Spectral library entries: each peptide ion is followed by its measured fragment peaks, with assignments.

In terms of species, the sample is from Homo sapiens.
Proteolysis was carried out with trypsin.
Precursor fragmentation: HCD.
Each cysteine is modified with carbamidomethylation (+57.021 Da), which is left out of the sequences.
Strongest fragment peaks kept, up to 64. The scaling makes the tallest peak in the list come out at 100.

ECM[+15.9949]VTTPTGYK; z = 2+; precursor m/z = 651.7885
102.056 ... 9 = a1
110.072 ... 13
115.088 ... 6
120.081 ... 9
129.066 ... 9
129.103 ... 68 = y1-H2O
130.087 ... 11 = y1-NH3
136.076 ... 13 = immonium Y
139.191 ... 6
147.077 ... 12
147.113 ... 38 = y1
152.023 ... 6
155.082 ... 6
175.119 ... 28
200.140 ... 6
211.114 ... 5
212.104 ... 10
222.667 ... 12
222.683 ... 40
222.696 ... 21
222.706 ... 13
227.176 ... 12
242.149 ... 6
244.130 ... 100
260.197 ... 8
272.071 ... 7 = b2-H2O
284.880 ... 5
290.081 ... 12 = b2
293.113 ... 10
305.021 ... 7
305.039 ... 7
310.175 ... 6 = y2
328.098 ... 54
345.178 ... 9
355.070 ... 8
359.028 ... 40
367.200 ... 8 = y3
392.182 ... 9
407.159 ... 7
419.106 ... 42 = b3-H2O
429.089 ... 12
490.252 ... 6
508.265 ... 6
565.299 ... 41 = y5
579.715 ... 9
588.239 ... 44
588.729 ... 19
643.270 ... 11
666.345 ... 21 = y6
767.396 ... 55 = y7
866.463 ... 35 = y8
949.502 ... 8 = y9-CH4SO
996.997 ... 6
1013.501 ... 10 = y9
1117.006 ... 7
1259.281 ... 6
1265.601 ... 47
Confidence: near certain, 99%